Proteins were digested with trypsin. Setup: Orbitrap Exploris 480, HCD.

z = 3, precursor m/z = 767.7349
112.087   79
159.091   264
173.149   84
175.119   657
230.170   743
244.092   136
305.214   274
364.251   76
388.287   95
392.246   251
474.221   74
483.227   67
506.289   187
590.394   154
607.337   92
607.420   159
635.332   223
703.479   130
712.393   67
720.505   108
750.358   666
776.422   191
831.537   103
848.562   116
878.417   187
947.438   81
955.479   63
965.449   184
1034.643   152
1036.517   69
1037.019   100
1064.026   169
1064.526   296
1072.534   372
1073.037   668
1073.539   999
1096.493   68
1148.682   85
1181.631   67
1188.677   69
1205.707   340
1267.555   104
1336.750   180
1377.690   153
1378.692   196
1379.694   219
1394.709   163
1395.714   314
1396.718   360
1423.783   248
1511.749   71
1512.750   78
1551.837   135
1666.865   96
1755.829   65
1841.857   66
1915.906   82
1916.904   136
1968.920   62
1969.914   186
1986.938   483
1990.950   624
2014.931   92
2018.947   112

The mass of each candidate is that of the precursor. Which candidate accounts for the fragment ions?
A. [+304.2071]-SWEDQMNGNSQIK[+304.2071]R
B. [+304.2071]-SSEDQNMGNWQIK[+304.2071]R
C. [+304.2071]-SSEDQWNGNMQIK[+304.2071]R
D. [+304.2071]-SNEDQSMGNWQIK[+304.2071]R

D fits best. Matched b and y ions: 7 for A, 14 for B, 7 for C and 22 for D.

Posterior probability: 0.99
Explained peaks: R-NH3 immonium (112.087) | W immonium (159.091) | y1 (175.119) | int. NE (244.092) | intact tag (305.214) | a1 (364.251) | b1 (392.246) | b2 (506.289) | y2-NH3 (590.394) | a3 (607.337) | y2 (607.420) | b3 (635.332) | y3-NH3 (703.479) | y9++ (712.393) | y3 (720.505) | b4 (750.358) | y10++ (776.422) | y4-NH3 (831.537) | y4 (848.562) | b5 (878.417) | b6-H2O (947.438) | y13++ (955.479) | b6 (965.449) | y5 (1034.643) | b7 (1096.493) | y6 (1148.682) | y7-NH3 (1188.677) | y7 (1205.707) | b9 (1267.555) | y8 (1336.750) | y9 (1423.783) | y10 (1551.837) | y11 (1666.865)